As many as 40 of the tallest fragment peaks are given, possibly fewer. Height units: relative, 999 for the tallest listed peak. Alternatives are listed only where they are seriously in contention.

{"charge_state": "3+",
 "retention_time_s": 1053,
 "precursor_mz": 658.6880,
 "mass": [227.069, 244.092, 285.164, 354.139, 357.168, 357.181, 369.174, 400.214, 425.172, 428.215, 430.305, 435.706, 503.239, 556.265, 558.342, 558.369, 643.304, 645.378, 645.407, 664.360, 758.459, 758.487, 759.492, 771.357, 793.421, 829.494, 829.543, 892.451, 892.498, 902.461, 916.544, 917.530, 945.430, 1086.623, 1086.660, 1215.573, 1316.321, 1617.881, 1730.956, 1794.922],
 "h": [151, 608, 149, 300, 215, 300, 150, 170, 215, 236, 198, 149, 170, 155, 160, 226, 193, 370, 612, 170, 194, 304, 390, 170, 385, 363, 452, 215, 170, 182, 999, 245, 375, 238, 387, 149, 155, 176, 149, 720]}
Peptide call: DQLAGASSSAGLSALSQLGIK
Confidence: 99%
Molecular formula: C83H144N24O31; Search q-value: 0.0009; Taxon: Pseudomonas syringae; Observed mass: 1973.042 Da
Peak annotations:
| m/z | ion |
|---|---|
| 430.31 | y4 |
| 558.37 | y5 |
| 758.49 | y7 |
| 916.54 | y9 |
| 1086.66 | y11 |
| 1617.88 | y18 |
| 1730.96 | y19 |
| 244.09 | b2 |
| 357.18 | b3 |
| 428.22 | b4 |
| 556.27 | b6 |
| 643.30 | b7 |
| 945.43 | b11 |
| 227.07 | b2-NH3 |

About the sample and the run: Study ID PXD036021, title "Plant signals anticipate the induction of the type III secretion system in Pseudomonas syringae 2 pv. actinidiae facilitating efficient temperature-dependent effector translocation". The sample analysed here came from Pseudomonas syringae. The proteins underwent trypsin digestion. Instrument = TripleTOF 5600.